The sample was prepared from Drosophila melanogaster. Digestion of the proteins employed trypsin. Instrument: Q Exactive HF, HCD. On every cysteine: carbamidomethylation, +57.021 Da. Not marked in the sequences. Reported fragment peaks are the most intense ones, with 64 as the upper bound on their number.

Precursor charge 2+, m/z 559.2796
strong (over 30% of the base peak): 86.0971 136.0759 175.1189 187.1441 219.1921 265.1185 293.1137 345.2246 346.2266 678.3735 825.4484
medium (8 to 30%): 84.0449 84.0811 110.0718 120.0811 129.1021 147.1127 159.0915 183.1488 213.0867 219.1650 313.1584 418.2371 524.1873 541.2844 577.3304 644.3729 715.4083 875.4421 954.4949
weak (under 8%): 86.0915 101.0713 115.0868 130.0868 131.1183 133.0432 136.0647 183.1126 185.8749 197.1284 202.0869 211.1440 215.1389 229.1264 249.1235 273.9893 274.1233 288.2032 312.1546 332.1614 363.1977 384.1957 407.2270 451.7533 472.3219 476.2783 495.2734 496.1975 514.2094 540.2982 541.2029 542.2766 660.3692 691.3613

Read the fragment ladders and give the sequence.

The 2+ precursor at m/z 559.2796 corresponds to a neutral mass of 1116.545 Da.

y series read C-terminus first; origin at water plus a proton (19.018):
y1 175.1189: +156.1011 = R
y3 363.1977: +188.0788 = a gap that fits G + M, or S + T (order open)
y4 476.2783: +113.0806 = L/I
y5 577.3304: +101.0521 = T
y6 678.3735: +101.0431 = T
y7 825.4484: +147.0749 = F
y8 954.4949: +129.0465 = E
MH+ exceeds the last y ion by 163.06, corresponding to Y

That gives YEFTTL(188.0788 Da)R; these steps do not settle the rest. L = Leu or Ile.

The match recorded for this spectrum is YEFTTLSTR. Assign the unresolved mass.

Gap 188.0788 -> ST (188.080)
Peptide mass: 1116.545 Da (calculated).

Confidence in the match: secure, 99%
Interpreted peaks: 84.0449 = imm. E-H2O, 86.0971 = imm. L/I, 120.0811 = imm. F, 136.0759 = imm. Y, 175.1189 = y_1+, 187.1441 = int TL-CO, 197.1284 = int TL-H2O, 215.1389 = int TL, 249.1235 = int FT, 265.1185 = a_2+, 293.1137 = b_2+, 363.1977 = y_3+, 476.2783 = y_4+, 577.3304 = y_5+, 660.3692 = y_6-H2O+, 678.3735 = y_6+, 825.4484 = y_7+, 954.4949 = y_8+